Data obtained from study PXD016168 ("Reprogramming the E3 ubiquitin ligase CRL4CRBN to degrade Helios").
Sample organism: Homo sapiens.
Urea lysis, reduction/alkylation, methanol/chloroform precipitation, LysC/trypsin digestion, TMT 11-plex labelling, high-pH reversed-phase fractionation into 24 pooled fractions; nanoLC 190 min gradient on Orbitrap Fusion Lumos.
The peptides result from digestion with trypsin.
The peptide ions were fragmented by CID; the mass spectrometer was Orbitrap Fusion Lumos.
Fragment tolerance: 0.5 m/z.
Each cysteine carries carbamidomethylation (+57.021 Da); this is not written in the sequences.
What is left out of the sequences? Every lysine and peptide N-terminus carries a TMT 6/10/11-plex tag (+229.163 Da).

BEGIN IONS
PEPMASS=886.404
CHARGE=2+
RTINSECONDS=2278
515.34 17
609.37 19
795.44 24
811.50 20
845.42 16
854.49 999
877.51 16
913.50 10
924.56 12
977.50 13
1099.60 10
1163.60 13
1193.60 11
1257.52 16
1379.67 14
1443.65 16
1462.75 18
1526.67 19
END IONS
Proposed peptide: VGEGM(+15.99)EEGEFSEAR
Estimated probability: 90%
Modifications: oxidation on M5; Chemical formula: C70[13C]4H115N18[15N]O29S; Calculated mass: 1770.7933 Da; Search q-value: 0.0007; Cleavage: one end was not made by the enzyme; Residues whose order the peaks leave open: V1-E3, G4-E7, G8-E9, F10-R14
Annotation: b3 = 515.34; y5 = 609.37; y7 = 795.44; b7 = 977.50; b9 = 1163.60; b11-H2O = 1379.67